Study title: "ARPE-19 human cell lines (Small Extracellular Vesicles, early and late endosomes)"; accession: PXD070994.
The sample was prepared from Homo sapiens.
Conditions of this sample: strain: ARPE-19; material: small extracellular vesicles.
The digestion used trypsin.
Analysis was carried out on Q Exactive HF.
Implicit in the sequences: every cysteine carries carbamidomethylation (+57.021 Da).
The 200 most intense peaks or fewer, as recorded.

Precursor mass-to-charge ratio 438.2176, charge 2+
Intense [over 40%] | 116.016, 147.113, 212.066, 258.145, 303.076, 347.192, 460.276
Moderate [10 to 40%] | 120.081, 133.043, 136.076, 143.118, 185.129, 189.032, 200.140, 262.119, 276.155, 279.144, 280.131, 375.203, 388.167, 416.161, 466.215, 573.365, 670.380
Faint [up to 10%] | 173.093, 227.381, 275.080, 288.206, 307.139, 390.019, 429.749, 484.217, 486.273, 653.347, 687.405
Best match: [Formyl]-CNLLAEK
Match probability: 0.90
Modifications: formylation on the N-terminus
Matched intensity: 62%
Bond coverage: 6 of 6
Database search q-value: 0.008
Assigned peaks: 347.192 y3, 147.113 y1, 460.276 y4, 258.145 y2-H2O, 303.076 b2, 189.032 b1, 276.155 y2, 573.365 y5, 133.043 Imm-C(cam), 416.161 b3, 185.129 internal LA, 670.380 y6-NH3, 388.167 a3, 687.405 y6, 275.080 a2